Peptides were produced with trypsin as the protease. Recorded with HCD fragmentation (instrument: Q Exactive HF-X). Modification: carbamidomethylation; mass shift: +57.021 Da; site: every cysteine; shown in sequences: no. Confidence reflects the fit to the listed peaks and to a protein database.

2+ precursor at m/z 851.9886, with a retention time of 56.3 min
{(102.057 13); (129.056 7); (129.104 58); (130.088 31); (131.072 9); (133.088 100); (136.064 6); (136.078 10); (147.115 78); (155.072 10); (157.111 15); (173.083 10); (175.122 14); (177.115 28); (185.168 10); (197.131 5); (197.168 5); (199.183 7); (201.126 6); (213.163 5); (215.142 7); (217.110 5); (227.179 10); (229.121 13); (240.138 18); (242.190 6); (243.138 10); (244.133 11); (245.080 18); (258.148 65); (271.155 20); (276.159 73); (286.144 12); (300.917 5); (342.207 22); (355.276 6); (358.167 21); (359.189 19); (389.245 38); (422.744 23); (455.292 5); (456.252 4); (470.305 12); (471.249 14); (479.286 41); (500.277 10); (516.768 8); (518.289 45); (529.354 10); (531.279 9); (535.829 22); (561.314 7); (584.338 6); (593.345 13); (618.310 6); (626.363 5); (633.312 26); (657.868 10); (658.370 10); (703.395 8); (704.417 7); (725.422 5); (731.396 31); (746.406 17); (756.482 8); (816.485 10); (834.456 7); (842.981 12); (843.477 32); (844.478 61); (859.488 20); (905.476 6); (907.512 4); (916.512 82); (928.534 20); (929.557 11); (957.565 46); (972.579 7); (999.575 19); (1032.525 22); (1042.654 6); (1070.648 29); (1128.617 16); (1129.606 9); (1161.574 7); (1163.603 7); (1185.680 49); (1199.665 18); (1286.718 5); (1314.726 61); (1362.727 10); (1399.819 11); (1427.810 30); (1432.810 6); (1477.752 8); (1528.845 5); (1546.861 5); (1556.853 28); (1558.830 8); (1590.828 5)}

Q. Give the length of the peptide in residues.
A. A total of 14 residues.

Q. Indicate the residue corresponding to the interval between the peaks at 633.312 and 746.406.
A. The interval measures 113.094 and matches leucine or isoleucine (L/I), residue mass 113.084.

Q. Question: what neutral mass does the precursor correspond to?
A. First m/z − 1.00728, then × 2: 1701.963 Da.

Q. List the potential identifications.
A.
- RNPYSIILLDEIEK, probability 0.99

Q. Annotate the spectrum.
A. 147.115 y1, 276.159 y2, 258.148 y2-H2O, 844.478 b7, 1314.726 b11, 129.104 y1-H2O, 1185.680 b10, 957.565 b8, 518.289 y4, 479.286 b8^2, 389.245 y3, 843.477 parent-NH3^2, 130.088 y1-NH3, 731.396 b6, 1427.810 b12, 1070.648 b9, 1556.853 b13, 633.312 y5, 422.744 b7^2, 342.207 internal-LLD, 535.829 b9^2, 358.167 internal-LDE, 271.155 b2, 859.488 y7, 245.080 internal-DE, 746.406 y6, 471.249 internal-LLDE, 593.345 b10^2, 102.057 imm. E, 229.121 internal-LD, 842.981 parent-H2O^2, 1399.819 a12, 816.485 a7, 658.370 b11^2 M+1, 243.138 internal-EI, 500.277 y4-H2O, 227.179 internal-II, 136.078 imm. Y, 657.868 b11^2, 531.279 b4, 703.395 a6, 199.183 internal-II-CO, 972.579 y8, 215.142 internal-EI-CO, 1432.810 y12, 201.126 internal-SI, 584.338 b10-H2O^2, 618.310 b5, 1042.654 a9, 455.292 internal-ILLD, 1546.861 y13, 1528.845 y13-H2O

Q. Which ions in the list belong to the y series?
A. y1, y2, y3, y4, y5, y6, y7, y8, y12 and y13.

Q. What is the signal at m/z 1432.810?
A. m/z 1432.810 represents y12, namely the last 12 residues (PYSIILLDEIEK), charge 1+.